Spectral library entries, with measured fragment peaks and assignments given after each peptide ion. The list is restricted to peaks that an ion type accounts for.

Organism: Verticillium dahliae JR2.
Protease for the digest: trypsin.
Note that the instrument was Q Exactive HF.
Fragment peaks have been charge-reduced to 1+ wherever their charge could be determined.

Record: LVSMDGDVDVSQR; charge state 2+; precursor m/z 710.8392
104.054 <1> M immonium
175.119 <6> y1
185.165 <60> a2
187.108 <2> internal-VS
191.085 <17> internal-SM-CO
213.160 <26> b2
219.081 <7> internal-SM
282.182 <10> b3-H2O
288.083 <2> internal-DGD
300.192 <15> b3
303.177 <2> y2
334.106 <6> internal-SMD
373.186 <1> y3-NH3
390.212 <10> y3
489.279 <24> y4
604.307 <21> y5
703.376 <28> y6
818.396 <6> y7
875.423 <43> y8
973.423 <2> y9-NH3
990.449 <57> y9
1121.494 <19> y10
1208.521 <100> y11
1307.587 <2> y12
Probability: 0.99

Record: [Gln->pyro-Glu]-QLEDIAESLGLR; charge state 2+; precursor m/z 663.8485
102.056 <4> E immonium
158.093 <2> y1-NH3
175.119 <9> y1
197.129 <14> a2
201.124 <7> internal-SL
225.124 <14> b2
227.067 <5> internal-ED-H2O
245.077 <21> internal-ED
271.177 <2> y2-NH3
288.204 <3> y2
326.172 <2> a3
328.198 <3> y3-NH3
345.224 <14> y3
354.166 <14> b3
441.199 <3> a4
451.181 <4> b4-H2O
458.310 <5> y4
469.193 <43> b4
545.341 <28> y5
554.283 <9> a5
582.277 <6> b5
653.317 <4> b6
656.376 <2> y6-H2O
674.384 <35> y6
727.412 <3> y7-H2O
745.421 <100> y7
858.504 <13> y8
973.532 <12> y9
Probability: 0.99

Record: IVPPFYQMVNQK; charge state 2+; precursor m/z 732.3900
101.072 <1> Q immonium
120.081 <3> F immonium
129.103 <7> y1-H2O
130.087 <1> y1-NH3
147.113 <6> y1
185.165 <10> a2
195.114 <1> internal-PP
213.160 <3> b2
217.134 <6> internal-PF-CO
243.108 <1> internal-NQ
245.128 <5> internal-PF
257.160 <2> y2-H2O
258.143 <7> y2-NH3
275.171 <1> y2
342.180 <3> internal-PPF
372.188 <1> y3-NH3
389.214 <6> y3
408.191 <1> internal-PFY
488.281 <3> y4
505.243 <2> internal-PPFY
569.281 <1> y9-NH3++
619.324 <4> y5
633.306 <8> internal-PPFYQ
667.292 <2> internal-PFYQM
730.355 <1> y6-NH3
747.378 <3> y6
764.347 <16> internal-PPFYQM
910.443 <10> y7
1057.514 <5> y8
1137.531 <2> y9-NH3
1154.568 <34> y9
1234.594 <9> y10-NH3
1251.621 <100> y10
Probability: 0.99

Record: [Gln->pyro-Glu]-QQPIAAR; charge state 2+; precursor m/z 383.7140
70.066 <37> P immonium
84.045 <29> a1
86.097 <4> L/I immonium
158.092 <3> y1-NH3
175.119 <21> y1
183.149 <56> internal-PI-CO
211.144 <12> internal-PI
212.103 <19> a2
223.071 <5> b2-NH3
229.129 <4> y2-NH3
240.098 <22> b2
246.156 <14> y2
282.183 <3> internal-PIA
300.166 <5> y3-NH3
317.193 <85> y3
337.150 <7> b3
430.278 <29> y4
510.298 <2> y5-NH3
527.330 <100> y5
Probability: 0.99